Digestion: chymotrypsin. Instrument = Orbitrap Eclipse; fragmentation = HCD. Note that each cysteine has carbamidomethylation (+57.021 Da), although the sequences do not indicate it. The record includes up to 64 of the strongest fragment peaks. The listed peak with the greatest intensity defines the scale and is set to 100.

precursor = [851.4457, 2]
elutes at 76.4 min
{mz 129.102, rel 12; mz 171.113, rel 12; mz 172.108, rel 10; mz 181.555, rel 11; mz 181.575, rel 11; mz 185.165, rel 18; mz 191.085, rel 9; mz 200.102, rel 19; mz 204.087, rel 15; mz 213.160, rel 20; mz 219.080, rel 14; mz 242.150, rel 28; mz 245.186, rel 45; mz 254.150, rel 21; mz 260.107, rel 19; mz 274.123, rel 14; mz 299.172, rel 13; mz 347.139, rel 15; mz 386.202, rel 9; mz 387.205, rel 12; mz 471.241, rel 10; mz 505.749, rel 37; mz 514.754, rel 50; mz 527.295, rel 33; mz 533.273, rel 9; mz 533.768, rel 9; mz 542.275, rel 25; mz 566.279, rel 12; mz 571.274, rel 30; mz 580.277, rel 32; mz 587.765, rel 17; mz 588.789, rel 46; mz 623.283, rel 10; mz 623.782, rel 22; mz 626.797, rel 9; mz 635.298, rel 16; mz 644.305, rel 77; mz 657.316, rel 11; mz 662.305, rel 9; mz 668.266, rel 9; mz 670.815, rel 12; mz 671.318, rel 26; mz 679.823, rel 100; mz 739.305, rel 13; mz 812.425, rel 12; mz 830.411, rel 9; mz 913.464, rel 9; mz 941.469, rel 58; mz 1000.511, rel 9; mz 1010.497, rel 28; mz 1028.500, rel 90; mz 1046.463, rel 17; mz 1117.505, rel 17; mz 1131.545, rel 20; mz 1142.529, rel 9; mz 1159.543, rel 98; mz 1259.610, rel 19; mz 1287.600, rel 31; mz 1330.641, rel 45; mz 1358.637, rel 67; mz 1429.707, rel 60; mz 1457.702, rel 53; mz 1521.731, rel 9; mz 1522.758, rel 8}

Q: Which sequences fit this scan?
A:
  LQERPSTESMQAVIL, probability 99%

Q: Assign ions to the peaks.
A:
m/z 171.113: internal-AV
m/z 172.108: internal-QA-CO
m/z 185.165: internal-VI-CO
m/z 191.085: internal-SM-CO
m/z 200.102: internal-QA
m/z 213.160: internal-VI
m/z 219.080: internal-SM
m/z 242.150: b2
m/z 245.186: y2
m/z 260.107: internal-MQ
m/z 299.172: internal-QAV
m/z 347.139: internal-SMQ
m/z 471.241: b8(2+)
m/z 505.749: b9-H2O(2+)
m/z 514.754: b9(2+)
m/z 527.295: b4
m/z 571.274: b10-H2O(2+)
m/z 580.277: b10(2+)
m/z 635.298: b11-H2O(2+)
m/z 644.305: b11(2+)
m/z 670.815: b12-H2O(2+)
m/z 679.823: b12(2+)
m/z 812.425: b7
m/z 941.469: b8
m/z 1000.511: a9
m/z 1010.497: b9-H2O
m/z 1028.500: b9
m/z 1131.545: a10
m/z 1159.543: b10
m/z 1259.610: a11
m/z 1287.600: b11
m/z 1330.641: a12
m/z 1358.637: b12
m/z 1429.707: a13
m/z 1457.702: b13

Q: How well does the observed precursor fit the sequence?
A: The m/z calculates to 851.4456, so the error is +0.1 ppm.

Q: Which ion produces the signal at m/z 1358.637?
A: At m/z 1358.637: b12, corresponding to the first 12 residues (LQERPSTESMQA), charge 1+.

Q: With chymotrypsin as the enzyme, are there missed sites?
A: 1 missed, following L1.

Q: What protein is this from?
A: Leucine-rich repeat-containing protein 14 (LRRC14, Q15048), residues 76 to 90.